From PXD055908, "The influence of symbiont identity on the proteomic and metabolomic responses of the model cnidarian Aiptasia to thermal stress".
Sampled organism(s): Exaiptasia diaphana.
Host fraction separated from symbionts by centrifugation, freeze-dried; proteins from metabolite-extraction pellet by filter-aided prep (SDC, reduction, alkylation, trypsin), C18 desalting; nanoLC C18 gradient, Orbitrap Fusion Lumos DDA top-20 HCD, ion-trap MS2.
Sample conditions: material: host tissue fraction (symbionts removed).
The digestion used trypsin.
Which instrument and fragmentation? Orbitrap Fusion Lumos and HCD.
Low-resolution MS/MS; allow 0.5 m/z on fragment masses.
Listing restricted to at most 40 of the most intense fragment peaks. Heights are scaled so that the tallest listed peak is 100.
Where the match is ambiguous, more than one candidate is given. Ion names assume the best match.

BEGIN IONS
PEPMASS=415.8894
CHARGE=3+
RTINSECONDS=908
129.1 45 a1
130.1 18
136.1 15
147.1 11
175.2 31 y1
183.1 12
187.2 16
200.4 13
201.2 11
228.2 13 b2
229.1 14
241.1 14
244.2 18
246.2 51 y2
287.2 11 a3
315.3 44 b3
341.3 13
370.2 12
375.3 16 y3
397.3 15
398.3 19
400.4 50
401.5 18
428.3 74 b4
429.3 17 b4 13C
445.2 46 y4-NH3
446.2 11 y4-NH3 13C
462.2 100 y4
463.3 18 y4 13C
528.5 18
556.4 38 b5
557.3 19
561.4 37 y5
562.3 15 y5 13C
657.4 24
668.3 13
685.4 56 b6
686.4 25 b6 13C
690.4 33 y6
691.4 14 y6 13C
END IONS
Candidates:
* RASIQEVSEAR (firm)
Mods: none | Elemental formula: C50H88N18O19 | Calculated mass: 1244.6473 Da | Precursor error: -0.8 ppm | Explained intensity: 67% | Backbone bonds with an ion: 9 of 10 | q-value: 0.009 | From protein: Spectrin alpha chain (A0A913XIN2) | Organism: Exaiptasia diaphana | Observed mass: 1244.646 Da | Stretches of unproven order: R1-A2